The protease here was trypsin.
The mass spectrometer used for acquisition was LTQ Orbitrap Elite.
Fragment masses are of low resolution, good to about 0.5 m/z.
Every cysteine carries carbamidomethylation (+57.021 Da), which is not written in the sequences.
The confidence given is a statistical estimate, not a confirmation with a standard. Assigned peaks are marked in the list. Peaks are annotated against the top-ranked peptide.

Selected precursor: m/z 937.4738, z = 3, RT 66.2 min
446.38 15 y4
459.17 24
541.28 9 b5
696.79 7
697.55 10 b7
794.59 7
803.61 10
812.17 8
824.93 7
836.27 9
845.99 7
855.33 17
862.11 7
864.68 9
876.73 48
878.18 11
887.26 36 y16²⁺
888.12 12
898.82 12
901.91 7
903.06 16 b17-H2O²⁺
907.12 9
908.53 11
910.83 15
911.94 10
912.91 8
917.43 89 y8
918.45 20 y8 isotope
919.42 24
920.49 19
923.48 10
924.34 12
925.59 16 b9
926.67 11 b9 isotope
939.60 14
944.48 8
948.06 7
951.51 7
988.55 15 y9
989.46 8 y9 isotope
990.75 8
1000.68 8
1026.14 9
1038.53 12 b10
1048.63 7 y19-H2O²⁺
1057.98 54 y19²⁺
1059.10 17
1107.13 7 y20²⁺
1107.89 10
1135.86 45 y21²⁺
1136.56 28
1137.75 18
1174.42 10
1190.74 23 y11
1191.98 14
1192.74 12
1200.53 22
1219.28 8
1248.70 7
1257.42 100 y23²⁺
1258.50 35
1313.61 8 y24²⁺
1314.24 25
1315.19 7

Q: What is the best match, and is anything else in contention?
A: ALIDQGVDILTQHTDTTAPM(ox)QVAAER
Certainty: confident, 99%
Competing matches: none close

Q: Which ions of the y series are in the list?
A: y4, y8, y9, y11, y16, y19, y20, y21, y23 and y24.

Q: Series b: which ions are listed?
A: b5, b7, b9 and b10.